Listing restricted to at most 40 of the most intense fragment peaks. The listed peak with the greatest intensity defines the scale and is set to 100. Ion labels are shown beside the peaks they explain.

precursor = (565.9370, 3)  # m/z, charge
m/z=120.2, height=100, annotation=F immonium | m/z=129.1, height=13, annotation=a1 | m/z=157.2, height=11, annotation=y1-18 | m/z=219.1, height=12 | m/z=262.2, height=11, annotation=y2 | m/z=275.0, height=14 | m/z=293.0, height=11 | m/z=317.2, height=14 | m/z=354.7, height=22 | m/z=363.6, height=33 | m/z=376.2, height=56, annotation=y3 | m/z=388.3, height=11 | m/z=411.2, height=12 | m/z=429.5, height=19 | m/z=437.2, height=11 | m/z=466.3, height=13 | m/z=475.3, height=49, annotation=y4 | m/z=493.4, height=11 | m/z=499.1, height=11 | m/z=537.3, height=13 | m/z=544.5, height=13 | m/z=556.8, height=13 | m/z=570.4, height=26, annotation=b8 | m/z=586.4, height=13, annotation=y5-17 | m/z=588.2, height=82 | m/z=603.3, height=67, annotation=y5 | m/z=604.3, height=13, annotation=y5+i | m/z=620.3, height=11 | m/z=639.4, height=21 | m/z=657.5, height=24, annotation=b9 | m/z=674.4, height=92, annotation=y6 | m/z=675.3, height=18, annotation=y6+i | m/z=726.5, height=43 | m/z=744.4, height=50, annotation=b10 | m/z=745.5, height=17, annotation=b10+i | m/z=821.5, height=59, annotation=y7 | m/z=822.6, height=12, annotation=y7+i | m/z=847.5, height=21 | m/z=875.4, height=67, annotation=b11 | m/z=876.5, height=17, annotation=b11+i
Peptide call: RGGAGGGGSSMFAQVNSR
ID confidence: firm, 99%
Alternatives: n/a
PTMs: none
Calculated monoisotopic mass: 1694.7907 Da
Share of listed intensity explained: 63%
Bond coverage: 9 of 17
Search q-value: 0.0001
Precursor neutral mass: 1694.789 Da
Order not shown by the fragments: R1-G8, S17-R18

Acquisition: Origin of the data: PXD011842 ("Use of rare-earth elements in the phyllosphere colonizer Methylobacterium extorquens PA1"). Taxonomy: Methylorubrum extorquens PA1. Experimental condition: strain: PA1; material: bacterial cells. The proteins underwent trypsin digestion. Setup: Orbitrap Fusion, HCD. Fragments were measured at unit resolution, so match them within 0.5 m/z.